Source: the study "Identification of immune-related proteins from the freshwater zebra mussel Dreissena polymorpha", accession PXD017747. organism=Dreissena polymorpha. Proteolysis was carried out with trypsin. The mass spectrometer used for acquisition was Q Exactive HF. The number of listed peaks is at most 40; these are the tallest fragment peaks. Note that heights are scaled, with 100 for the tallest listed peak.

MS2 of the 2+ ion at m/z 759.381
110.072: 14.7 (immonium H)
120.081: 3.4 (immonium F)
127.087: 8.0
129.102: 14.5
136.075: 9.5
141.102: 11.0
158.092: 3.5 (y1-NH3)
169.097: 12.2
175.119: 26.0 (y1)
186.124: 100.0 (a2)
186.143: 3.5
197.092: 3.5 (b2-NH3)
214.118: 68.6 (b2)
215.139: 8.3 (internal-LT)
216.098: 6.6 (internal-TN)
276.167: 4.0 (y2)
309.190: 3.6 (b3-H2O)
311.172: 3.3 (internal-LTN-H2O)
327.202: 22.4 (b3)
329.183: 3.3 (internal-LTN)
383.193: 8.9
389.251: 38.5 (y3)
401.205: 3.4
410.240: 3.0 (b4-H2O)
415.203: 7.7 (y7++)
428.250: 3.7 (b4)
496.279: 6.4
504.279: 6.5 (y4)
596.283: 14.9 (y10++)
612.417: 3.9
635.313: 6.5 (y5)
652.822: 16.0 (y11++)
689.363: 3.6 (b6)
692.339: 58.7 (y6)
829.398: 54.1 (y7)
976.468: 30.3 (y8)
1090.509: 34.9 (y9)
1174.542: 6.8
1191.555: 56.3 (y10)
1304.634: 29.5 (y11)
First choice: NVLTNFHGMDLTR
Posterior probability: 0.99
Other candidates: none found
Modifications: none
Elemental formula: C65H104N20O20S
Bond coverage: 11 of 12
Observed mass: 1516.747 Da